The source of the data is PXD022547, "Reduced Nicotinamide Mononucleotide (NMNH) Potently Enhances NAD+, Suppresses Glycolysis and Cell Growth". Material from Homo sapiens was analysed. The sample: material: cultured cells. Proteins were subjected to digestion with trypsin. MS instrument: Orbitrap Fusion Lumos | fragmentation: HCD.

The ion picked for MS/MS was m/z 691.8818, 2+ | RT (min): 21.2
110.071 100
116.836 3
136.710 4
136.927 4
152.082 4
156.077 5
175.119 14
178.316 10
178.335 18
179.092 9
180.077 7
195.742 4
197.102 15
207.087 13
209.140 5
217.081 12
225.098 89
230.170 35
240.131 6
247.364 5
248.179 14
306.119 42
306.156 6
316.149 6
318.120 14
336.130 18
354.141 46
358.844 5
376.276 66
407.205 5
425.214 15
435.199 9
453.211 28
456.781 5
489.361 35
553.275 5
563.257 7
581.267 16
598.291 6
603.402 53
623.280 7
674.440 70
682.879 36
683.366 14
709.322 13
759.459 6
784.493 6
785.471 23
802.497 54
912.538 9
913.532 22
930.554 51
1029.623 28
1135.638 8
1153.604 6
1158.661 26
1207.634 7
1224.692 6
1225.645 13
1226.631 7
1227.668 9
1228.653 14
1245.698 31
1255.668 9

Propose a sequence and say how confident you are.
HSEVQQANLK[+229.1629] (very strong)

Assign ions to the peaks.
ion	m/z
imm. H	110.071
a2	197.102
b2-H2O	207.087
SE internal	217.081
b2	225.098
tag ion	230.170
SEV internal	316.149
b3-H2O	336.130
b3	354.141
y1	376.276
a4	425.214
b4-H2O	435.199
b4	453.211
y2	489.361
a5	553.275
b5-H2O	563.257
b5	581.267
y3	603.402
y4	674.440
precursor-H2O++	682.879
precursor-NH3++	683.366
b6	709.322
y5-NH3	785.471
y5	802.497
y6-NH3	913.532
y6	930.554
y7	1029.623
y8	1158.661
y9	1245.698

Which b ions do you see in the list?
b2, b3, b4, b5 and b6.

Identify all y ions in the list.
y1, y2, y3, y4, y5, y6, y7, y8 and y9.

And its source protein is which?
Coatomer subunit beta' (COPB2, P35606), residues 319 to 328.